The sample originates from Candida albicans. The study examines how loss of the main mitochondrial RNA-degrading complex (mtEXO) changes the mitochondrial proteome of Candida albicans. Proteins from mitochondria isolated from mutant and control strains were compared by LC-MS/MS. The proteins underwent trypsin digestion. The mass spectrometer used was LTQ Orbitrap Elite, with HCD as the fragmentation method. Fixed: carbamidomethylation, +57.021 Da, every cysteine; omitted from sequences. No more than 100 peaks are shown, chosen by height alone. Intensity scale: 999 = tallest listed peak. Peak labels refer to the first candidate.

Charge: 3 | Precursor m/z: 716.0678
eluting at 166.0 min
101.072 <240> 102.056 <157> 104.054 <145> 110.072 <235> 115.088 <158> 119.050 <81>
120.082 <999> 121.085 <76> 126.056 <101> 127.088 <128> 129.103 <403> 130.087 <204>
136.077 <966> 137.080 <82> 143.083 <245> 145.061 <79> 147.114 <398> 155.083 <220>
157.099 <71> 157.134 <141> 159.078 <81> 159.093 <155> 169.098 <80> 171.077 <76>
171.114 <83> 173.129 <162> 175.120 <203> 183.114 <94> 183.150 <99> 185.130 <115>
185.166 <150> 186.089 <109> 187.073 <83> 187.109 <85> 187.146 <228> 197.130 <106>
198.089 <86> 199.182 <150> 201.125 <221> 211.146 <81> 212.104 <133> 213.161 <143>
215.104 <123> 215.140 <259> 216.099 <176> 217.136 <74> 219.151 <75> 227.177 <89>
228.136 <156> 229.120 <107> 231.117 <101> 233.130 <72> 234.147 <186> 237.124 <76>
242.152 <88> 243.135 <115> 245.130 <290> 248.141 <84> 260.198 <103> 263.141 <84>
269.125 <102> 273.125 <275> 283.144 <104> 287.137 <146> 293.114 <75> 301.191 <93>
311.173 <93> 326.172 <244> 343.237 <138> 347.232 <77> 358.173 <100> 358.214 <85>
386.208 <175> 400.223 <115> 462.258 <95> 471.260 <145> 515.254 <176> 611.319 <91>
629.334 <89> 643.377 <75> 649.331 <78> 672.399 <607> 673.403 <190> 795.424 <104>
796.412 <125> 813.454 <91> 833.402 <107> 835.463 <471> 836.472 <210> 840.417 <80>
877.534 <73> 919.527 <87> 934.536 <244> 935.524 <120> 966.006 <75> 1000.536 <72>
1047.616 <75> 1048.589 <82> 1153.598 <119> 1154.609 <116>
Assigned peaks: 147.11 y1, 234.15 y2, 347.23 y3, 462.26 y4, 672.40 y6, 835.46 y7, 934.54 y8, 1047.62 y9, 143.08 b2, 287.14 b4, 358.17 b5, 471.26 b6, 629.33 b8, 813.45 b10, 129.10 y1-18, 130.09 y1-17, 212.10 b3-18, 269.13 b4-18, 611.32 b8-18, 115.09 a2, 198.09 int(ASG-18), 216.10 int(ASG), 242.15 int(GAL), 326.17 int(PLD), 400.22 int(IANT), 136.08 Y immonium, 137.08 Y immonium 13C, 673.40 y6 13C, 836.47 y7 13C
Peptide: AASGALASAIANTLVYPLDLSK
Confidence in the match: confident
Modifications: none; Molecular formula: C96H160N24O31; Calculated mass: 2145.1681 Da; Explained intensity: 40%; From protein: Mitochondrial thiamine pyrophosphate carrier 1 (ANT1, Q5AAQ7); Taxon: Candida albicans; Order not fixed by the main ion series: S3-G4, A7-S8, A9-I10, A11-T13, P17-L18